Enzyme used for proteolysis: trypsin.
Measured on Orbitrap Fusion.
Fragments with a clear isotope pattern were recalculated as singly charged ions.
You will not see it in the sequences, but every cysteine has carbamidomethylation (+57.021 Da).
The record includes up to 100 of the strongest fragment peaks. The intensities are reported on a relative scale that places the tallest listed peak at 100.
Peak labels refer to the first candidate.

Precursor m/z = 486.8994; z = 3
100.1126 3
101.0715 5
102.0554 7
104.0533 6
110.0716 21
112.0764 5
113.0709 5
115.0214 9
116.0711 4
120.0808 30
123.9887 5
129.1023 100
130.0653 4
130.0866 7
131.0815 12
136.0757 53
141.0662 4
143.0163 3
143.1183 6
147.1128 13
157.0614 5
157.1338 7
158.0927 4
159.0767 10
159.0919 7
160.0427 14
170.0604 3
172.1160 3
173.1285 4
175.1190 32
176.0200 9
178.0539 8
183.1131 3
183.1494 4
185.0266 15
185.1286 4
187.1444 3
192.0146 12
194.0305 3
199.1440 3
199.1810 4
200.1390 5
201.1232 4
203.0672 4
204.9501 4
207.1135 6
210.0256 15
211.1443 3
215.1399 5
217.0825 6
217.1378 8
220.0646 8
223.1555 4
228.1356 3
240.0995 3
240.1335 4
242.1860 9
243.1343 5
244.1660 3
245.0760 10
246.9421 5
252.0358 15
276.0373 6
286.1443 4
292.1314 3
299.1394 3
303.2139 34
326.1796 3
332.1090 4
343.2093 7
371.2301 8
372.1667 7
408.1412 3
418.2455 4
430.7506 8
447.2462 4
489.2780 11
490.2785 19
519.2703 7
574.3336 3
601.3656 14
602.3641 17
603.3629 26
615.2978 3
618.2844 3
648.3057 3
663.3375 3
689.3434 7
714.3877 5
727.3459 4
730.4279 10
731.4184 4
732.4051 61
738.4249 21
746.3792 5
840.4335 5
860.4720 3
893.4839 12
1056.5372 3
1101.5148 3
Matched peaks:
| m/z | ion |
|---|---|
| 175.1190 | y1 |
| 303.2139 | y2 |
| 418.2455 | y3 |
| 489.2780 | y4 |
| 602.3641 | y5 |
| 730.4279 | y6 |
| 893.4839 | y7 |
| 447.2462 | y7(2+) |
| 159.0767 | b2 |
| 158.0927 | y1-NH3 |
| 141.0662 | b2-H2O |
| 131.0815 | a2 |
| 332.1090 | internal SDE |
| 408.1412 | internal DEY |
| 101.0715 | imm(Q) |
| 102.0554 | imm(E) |
| 136.0757 | imm(Y) |
Sequence: ASDEYYQLADKR (high, 99%)
Calculated monoisotopic mass: 1457.6787 Da
Bond coverage: 8 of 11
Measured neutral mass: 1457.676 Da
Order not fixed by the main ion series: A1-S2, D3-Y5